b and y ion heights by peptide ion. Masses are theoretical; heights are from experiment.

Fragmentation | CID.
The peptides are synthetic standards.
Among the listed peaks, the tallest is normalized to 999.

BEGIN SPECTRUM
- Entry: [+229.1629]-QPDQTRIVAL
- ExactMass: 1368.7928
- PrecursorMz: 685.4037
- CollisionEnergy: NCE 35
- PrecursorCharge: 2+
peak_mz,Abund,ion
286.200,20,y5++
358.229,629,b1+
400.753,30,y7++
455.282,20,b2+
458.267,10,y8++
478.262,160,b6++
506.793,20,y9++
534.804,150,b7++
570.308,999,b3+
571.393,300,y5+
584.338,220,b8++
619.856,529,b9++
672.440,30,y6+
698.367,70,b4+
799.415,30,b5+
800.499,809,y7+
915.526,20,y8+
955.516,10,b6+
1012.579,999,y9+
END SPECTRUM

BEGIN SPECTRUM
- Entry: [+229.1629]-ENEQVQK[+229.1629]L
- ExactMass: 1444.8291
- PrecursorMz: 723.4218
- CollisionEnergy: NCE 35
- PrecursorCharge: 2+
peak_mz,Abund,ion
359.213,140,b1+
473.256,90,b2+
487.298,20,y6++
489.360,210,y2+
602.298,330,b3+
617.418,290,y3+
657.875,999,b7++
716.487,150,y4+
730.357,160,b4+
829.425,230,b5+
844.545,250,y5+
957.484,180,b6+
973.588,90,y6+
1087.631,250,y7+
END SPECTRUM

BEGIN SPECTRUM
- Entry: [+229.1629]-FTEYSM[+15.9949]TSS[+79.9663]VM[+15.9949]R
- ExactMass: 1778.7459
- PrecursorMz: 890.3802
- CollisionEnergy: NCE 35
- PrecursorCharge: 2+
peak_mz,Abund,ion
322.154,50,y2+
377.239,80,b1+
421.223,140,y3+
478.286,70,b2+
505.688,60,y8++
587.219,90,y9++
588.221,40,y4+
607.329,370,b3+
651.741,30,y10++
675.253,50,y5+
702.265,759,y11++
770.392,240,b4+
776.301,170,y6+
857.424,999,b5+
923.336,30,y7+
1004.460,130,b6+
1010.368,70,y8+
1105.507,120,b7+
1173.432,160,y9+
1192.539,110,b8+
1302.474,20,y10+
1359.538,20,b9+
1403.522,100,y11+
1605.641,80,b11+
END SPECTRUM

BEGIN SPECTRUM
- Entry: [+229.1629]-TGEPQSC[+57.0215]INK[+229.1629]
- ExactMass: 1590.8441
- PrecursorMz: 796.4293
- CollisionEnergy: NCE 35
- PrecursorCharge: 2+
peak_mz,Abund,ion
331.218,80,b1+
376.276,90,y1+
388.239,90,b2+
489.766,240,y6++
490.319,180,y2+
517.282,669,b3+
538.292,50,y7++
603.403,90,y3+
614.335,30,b4+
631.324,10,y9++
742.393,160,b5+
763.433,160,y4+
829.425,40,b6+
850.465,170,y5+
978.524,30,y6+
989.456,80,b7+
1075.577,999,y7+
1102.540,70,b8+
1204.619,20,y8+
1216.583,100,b9+
1261.641,100,y9+
END SPECTRUM

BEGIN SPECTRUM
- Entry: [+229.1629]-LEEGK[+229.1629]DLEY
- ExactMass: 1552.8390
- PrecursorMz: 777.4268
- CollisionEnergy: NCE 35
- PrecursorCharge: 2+
peak_mz,Abund,ion
343.254,70,b1+
472.297,110,b2+
477.261,30,y6++
508.313,80,b5++
565.827,769,b6++
601.339,160,b3+
622.369,230,b7++
658.361,40,b4+
686.890,999,b8++
896.493,20,y5+
953.514,140,y6+
1015.619,10,b5+
1082.557,90,y7+
1211.599,80,y8+
END SPECTRUM

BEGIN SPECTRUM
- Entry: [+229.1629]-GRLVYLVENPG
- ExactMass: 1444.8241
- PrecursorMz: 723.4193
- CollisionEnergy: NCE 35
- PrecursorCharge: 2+
peak_mz,Abund,ion
287.192,10,b1+
409.758,20,b5++
416.178,10,y4+
443.293,20,b2+
466.300,70,b6++
515.834,130,b7++
580.355,400,b8++
637.377,999,b9++
655.445,60,b4+
685.903,70,b10++
818.509,30,b5+
931.593,60,b6+
1003.546,10,y9+
1030.661,120,b7+
1159.704,120,b8+
1273.747,170,b9+
END SPECTRUM

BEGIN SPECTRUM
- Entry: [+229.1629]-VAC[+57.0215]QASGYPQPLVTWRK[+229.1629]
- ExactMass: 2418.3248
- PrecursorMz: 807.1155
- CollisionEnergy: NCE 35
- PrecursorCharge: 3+
peak_mz,Abund,ion
329.239,268,b1+
359.732,24,y3++
376.276,268,y1+
400.276,122,b2+
532.377,97,y2+
560.306,171,b3+
564.858,390,y7++
628.887,317,y8++
677.414,999,y9++
688.365,292,b4+
718.456,97,y3+
759.402,414,b5+
787.456,755,y11++
819.504,219,y4+
830.972,341,y12++
846.434,195,b6+
866.491,317,y13++
903.456,390,b7+
918.572,97,y5+
930.520,292,y14++
1010.535,487,y15++
1022.535,219,b16++
1031.656,244,y6+
1046.054,560,y16++
1066.519,707,b8+
1128.709,439,y7+
1256.768,49,y8+
1291.630,146,b10+
1353.820,292,y9+
1660.937,49,y12+
1731.974,24,y13+
END SPECTRUM

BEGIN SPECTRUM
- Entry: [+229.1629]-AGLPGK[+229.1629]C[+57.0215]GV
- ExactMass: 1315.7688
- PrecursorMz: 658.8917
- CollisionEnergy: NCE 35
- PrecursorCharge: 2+
peak_mz,Abund,ion
301.207,110,b1+
358.229,290,b2+
423.739,100,y6++
471.313,629,b3+
480.281,20,y7++
491.826,120,b6++
568.366,20,b4+
571.841,230,b7++
600.352,250,b8++
625.387,30,b5+
692.396,40,y4+
749.418,40,y5+
846.471,999,y6+
959.555,40,y7+
1016.576,160,y8+
1142.676,20,b7+
END SPECTRUM

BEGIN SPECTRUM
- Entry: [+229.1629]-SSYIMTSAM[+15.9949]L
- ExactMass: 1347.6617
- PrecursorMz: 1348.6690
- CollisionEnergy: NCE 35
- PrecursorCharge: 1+
peak_mz,Abund,ion
404.234,139,b2+
567.298,790,b3+
669.295,46,y6+
680.382,999,b4+
782.379,46,y7+
811.422,906,b5+
912.470,906,b6+
999.502,441,b7+
1070.539,697,b8+
1217.574,349,b9+
END SPECTRUM

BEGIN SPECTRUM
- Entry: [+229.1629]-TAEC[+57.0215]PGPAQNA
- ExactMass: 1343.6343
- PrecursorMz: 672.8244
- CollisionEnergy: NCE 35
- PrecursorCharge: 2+
peak_mz,Abund,ion
204.098,80,y2+
331.218,50,b1+
332.156,120,y3+
402.255,90,b2+
403.194,30,y4+
500.246,220,y5+
531.298,529,b3+
557.268,50,y6+
654.321,849,y7+
691.328,999,b4+
788.381,20,b5+
814.351,250,y8+
845.402,220,b6+
943.394,10,y9+
1013.492,130,b8+
1014.431,420,y10+
1141.551,100,b9+
END SPECTRUM

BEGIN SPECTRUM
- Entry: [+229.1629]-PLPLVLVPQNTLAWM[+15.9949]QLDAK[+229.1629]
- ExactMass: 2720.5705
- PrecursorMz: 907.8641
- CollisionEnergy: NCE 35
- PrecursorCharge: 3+
peak_mz,Abund,ion
376.276,140,y1+
440.307,30,b2+
447.313,120,y2+
475.763,20,y6++
537.360,10,b3+
562.340,170,y3+
568.802,60,y7++
604.321,20,y8++
650.444,40,b4+
660.863,30,y9++
675.424,100,y4+
711.387,20,y10++
749.512,190,b5+
768.408,30,y11++
803.482,120,y5+
832.437,20,y12++
862.596,150,b6+
880.964,509,y13++
930.498,30,y14++
950.518,150,y6+
961.665,999,b7+
1058.718,20,b8+
1136.597,170,y7+
1186.776,30,b9+
1207.634,140,y8+
1300.819,20,b10+
1320.718,20,y9+
1401.867,20,b11+
1421.766,10,y10+
1514.951,40,b12+
1585.988,60,b13+
1760.920,30,y13+
1772.067,10,b14+
END SPECTRUM

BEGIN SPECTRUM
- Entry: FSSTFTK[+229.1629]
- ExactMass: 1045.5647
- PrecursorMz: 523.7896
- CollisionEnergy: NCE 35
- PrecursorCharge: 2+
peak_mz,Abund,ion
235.108,60,b2+
322.140,10,b3+
376.276,410,y1+
406.739,110,y5++
423.187,70,b4+
450.255,20,y6++
477.323,999,y2+
570.256,180,b5+
624.392,400,y3+
671.304,50,b6+
725.440,110,y4+
812.472,120,y5+
899.504,10,y6+
END SPECTRUM

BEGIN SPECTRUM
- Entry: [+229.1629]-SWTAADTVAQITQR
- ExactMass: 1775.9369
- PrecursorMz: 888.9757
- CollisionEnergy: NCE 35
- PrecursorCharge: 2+
peak_mz,Abund,ion
317.202,130,b1+
404.225,60,y3+
458.764,30,y8++
503.282,120,b2+
517.309,80,y4+
551.796,10,y10++
587.315,50,y11++
604.329,220,b3+
645.368,90,y5+
675.366,200,b4+
716.405,240,y6+
730.878,70,y13++
746.403,200,b5+
815.473,90,y7+
861.430,999,b6+
916.521,939,y8+
962.478,170,b7+
1031.548,230,y9+
1061.547,170,b8+
1102.585,230,y10+
1132.584,180,b9+
1173.622,300,y11+
1260.642,140,b10+
1274.670,300,y12+
1373.726,110,b11+
1460.749,150,y13+
1474.774,30,b12+
1602.833,50,b13+
END SPECTRUM

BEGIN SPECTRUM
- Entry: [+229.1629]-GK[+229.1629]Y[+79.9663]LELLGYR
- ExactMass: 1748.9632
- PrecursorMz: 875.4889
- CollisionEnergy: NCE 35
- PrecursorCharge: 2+
peak_mz,Abund,ion
287.192,20,b1+
338.182,60,y2+
395.204,300,y3+
508.288,290,y4+
565.307,180,b5++
621.372,999,y5+
621.849,300,b6++
644.450,90,b2+
678.391,300,b7++
706.901,380,b8++
732.397,200,y9++
750.414,120,y6+
788.433,460,b9++
863.499,100,y7+
887.479,80,b3+
1000.563,140,b4+
1106.528,100,y8+
1129.606,639,b5+
1242.690,340,b6+
1355.774,330,b7+
1412.796,110,b8+
1463.786,40,y9+
1575.859,270,b9+
END SPECTRUM